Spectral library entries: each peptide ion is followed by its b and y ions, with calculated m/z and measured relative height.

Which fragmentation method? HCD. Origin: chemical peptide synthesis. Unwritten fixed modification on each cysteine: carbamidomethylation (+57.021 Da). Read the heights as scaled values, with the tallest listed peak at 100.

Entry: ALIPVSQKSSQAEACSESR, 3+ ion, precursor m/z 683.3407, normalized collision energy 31
175.119	4	y1
185.128	38	b2
262.151	8	y2
298.213	9	b3
319.632	1	y5^2
355.150	1	y6^2
391.194	1	y3
478.226	8	y4
638.256	10	y5
670.299	8	y12^2
709.293	16	y6
734.328	3	y13^2
777.844	37	y14^2
827.378	12	y15^2
838.336	10	y7
875.905	100	y16^2
909.373	12	y8
932.447	5	y17^2
1037.432	4	y9
1124.464	7	y10
1211.496	15	y11
1339.591	3	y12

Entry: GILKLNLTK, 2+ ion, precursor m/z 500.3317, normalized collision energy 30
147.113	100	y1
171.113	82	b2
248.160	36	y2
284.197	11	b3
358.737	17	y6^2
412.292	7	b4
415.279	99	y7^2
475.287	18	y4
588.372	76	y5
639.419	14	b6
716.466	90	y6
752.503	21	b7
829.551	74	y7
853.551	8	b8

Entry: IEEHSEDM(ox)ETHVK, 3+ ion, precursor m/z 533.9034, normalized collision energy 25
147.113	11	y1
242.648	1	y4^2
243.134	32	b2
246.181	8	y2
255.121	1	b4^2
298.637	1	b5^2
307.169	1	y5^2
363.159	3	b6^2
372.177	3	b3
380.687	13	y6^2
383.240	4	y3
420.672	6	b7^2
438.200	7	y7^2
484.288	10	y4
494.190	7	b8^2
502.721	1	y8^2
509.235	4	b4
546.237	11	y9^2
558.711	5	b9^2
596.267	1	b5
609.235	1	b10^2
613.330	11	y5
614.767	21	y10^2
677.764	14	b11^2
679.288	78	y11^2
725.310	4	b6
727.299	10	b12^2
743.809	100	y12^2
760.366	4	y6
840.337	8	b7
875.393	3	y7
987.372	1	b8
1004.435	1	y8
1091.467	3	y9
1116.415	1	b9
1217.463	1	b10

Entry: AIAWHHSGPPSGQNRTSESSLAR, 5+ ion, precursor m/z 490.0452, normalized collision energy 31
175.119	41	y1
180.124	6	y3^2
185.128	50	b2
246.156	100	y2
256.166	11	b3
267.156	6	y5^2
359.240	83	y3
430.712	46	b8^2
446.272	68	y4
479.238	47	b9^2
527.765	11	b10^2
533.304	56	y5
560.789	46	y10^2
571.281	25	b11^2
579.304	12	b5
595.624	22	b17^3
599.791	17	b12^2
624.818	16	y11^2
638.638	22	b18^3
653.329	26	y12^2
745.371	27	y14^2
957.454	13	b18^2

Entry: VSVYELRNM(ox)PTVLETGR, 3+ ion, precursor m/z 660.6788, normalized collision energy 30
175.119	13	y1
187.108	44	b2
286.176	7	b3
333.188	13	y3
436.745	3	y8^2
462.231	13	y4
554.776	5	b9^2
575.315	30	y5
578.282	4	b5
603.303	3	b10^2
645.335	19	y11^2
674.383	18	y6
701.877	33	y12^2
766.398	38	y13^2
847.930	100	y14^2
872.484	18	y8
897.464	50	y15^2
940.980	51	y16^2

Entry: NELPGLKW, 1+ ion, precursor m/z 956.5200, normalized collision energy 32
244.093	41	b2
333.192	29	y2
357.177	32	b3
446.276	6	y3
503.298	5	y4
511.251	8	b5
600.350	100	y5
624.335	9	b6
713.434	18	y6

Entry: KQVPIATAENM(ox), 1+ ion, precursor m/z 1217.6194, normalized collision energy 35
166.053	10	y1
257.161	17	b2
280.096	44	y2
356.229	93	b3
409.139	12	y3
453.282	12	b4
480.176	19	y4
566.366	65	b5
581.224	23	y5
637.403	75	b6
652.261	17	y6
738.451	50	b7
809.488	46	b8
862.398	100	y8
938.531	46	b9
961.466	13	y9
1052.573	24	b10

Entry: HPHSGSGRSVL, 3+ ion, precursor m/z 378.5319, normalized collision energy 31
132.102	17	y1
186.593	27	b3^2
230.109	7	b4^2
235.119	100	b2
258.619	5	b5^2
372.178	11	b3
450.238	8	y9^2
531.325	18	y5
618.357	25	y6
675.378	37	y7
762.410	50	y8

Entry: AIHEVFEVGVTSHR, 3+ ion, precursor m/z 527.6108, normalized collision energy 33
156.593	1	y2^2
175.119	18	y1
185.128	2	b2
200.109	3	y3^2
226.119	2	b4^2
250.632	16	y4^2
300.167	7	y5^2
312.178	8	y2
322.187	14	b3
328.677	16	y6^2
349.187	2	b6^2
378.212	8	y7^2
399.210	29	y3
413.708	7	b7^2
442.733	1	y8^2
451.230	26	b4
463.243	2	b8^2
491.753	2	b9^2
500.258	98	y4
516.267	3	y9^2
550.298	34	b5
565.801	1	y10^2
591.811	1	b11^2
599.326	21	y5
630.323	1	y11^2
635.327	1	b12^2
656.347	100	y6
697.367	25	b6
698.852	6	y12^2
755.416	19	y7
826.409	42	b7
884.458	6	y8
925.478	4	b8
982.499	15	b9
1031.527	3	y9
1081.568	1	b10
1130.595	2	y10
1259.638	1	y11

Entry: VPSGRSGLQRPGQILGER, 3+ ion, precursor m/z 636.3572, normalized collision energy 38
175.119	100	y1
181.095	8	y3^2
197.128	16	b2
361.183	9	y3
435.246	18	y8^2
474.267	14	y4
497.283	6	b5
519.794	30	b10^2
577.325	6	y10^2
587.351	10	y5
660.860	16	b13^2
662.378	7	y12^2
705.894	28	y13^2
717.402	11	b14^2
754.421	6	b8
772.431	14	y7
773.944	12	b15^2
802.455	14	b16^2
866.976	38	b17^2
869.484	85	y8

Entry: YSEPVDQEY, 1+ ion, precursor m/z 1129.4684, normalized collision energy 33
182.081	40	y1
251.103	35	b2
311.124	20	y2
380.145	22	b3
439.182	12	y3
477.198	29	b4
554.209	11	y4
576.266	13	b5
653.278	4	y5
691.293	9	b6
750.330	100	y6
819.352	8	b7
879.373	3	y7
948.395	3	b8

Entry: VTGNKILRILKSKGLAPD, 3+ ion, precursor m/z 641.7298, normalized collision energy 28
134.045	10	y1
201.123	13	b2
231.098	100	y2
302.135	6	y3
441.780	3	b8^2
498.322	3	b9^2
554.864	3	b10^2
618.911	3	b11^2
655.911	3	y12^2
687.367	3	y7
712.453	7	y13^2
726.475	3	b13^2
776.501	4	y14^2
811.527	11	b15^2
815.462	4	y8
847.046	62	b16^2
862.033	22	y16^2
912.557	12	y17^2